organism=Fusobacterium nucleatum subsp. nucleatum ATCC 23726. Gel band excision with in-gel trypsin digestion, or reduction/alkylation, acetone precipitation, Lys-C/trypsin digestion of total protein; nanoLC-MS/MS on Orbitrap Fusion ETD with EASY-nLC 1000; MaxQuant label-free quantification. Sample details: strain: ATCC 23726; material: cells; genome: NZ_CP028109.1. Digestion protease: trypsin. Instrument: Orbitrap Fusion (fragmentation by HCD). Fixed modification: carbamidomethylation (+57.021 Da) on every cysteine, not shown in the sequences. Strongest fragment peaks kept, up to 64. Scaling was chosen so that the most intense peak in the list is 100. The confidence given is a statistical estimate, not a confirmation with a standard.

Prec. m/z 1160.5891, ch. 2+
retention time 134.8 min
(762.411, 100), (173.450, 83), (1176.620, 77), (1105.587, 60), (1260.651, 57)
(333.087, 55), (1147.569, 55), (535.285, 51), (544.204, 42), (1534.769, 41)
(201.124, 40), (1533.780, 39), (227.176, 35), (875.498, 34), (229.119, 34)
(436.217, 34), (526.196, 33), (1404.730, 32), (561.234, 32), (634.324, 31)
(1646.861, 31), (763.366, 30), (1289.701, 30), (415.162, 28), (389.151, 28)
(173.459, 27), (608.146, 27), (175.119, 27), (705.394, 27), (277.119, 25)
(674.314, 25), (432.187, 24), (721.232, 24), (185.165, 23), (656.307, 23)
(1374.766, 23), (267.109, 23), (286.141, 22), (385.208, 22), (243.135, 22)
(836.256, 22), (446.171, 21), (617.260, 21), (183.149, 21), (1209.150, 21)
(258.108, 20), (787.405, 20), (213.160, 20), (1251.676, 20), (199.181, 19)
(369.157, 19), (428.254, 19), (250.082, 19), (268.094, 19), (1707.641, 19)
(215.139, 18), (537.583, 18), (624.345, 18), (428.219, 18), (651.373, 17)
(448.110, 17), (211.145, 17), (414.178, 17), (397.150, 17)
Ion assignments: 175.119: y1; 436.217: y4; 535.285: y5; 705.394: y7; 762.411: y8; 875.498: y9; 1105.587: y11; 1176.620: y12; 1289.701: y13; 1404.730: y14; 1533.780: y15; 1646.861: y16; 432.187: b3; 561.234: b4; 674.314: b5; 787.405: b6; 267.109: b2-H2O; 268.094: b2-NH3; 414.178: b3-H2O; 415.162: b3-NH3; 544.204: b4-NH3; 656.307: b5-H2O; 185.165: int. IV-CO; 199.181: int. LL-CO; 201.124: int. DL-CO; 213.160: int. IV; 215.139: int. EL-CO; 227.176: int. LL; 229.119: int. DL; 243.135: int. EL; 277.119: int. FE
Peptide: (ac)-QNFELLEDLATEIGGIVSSSR, less likely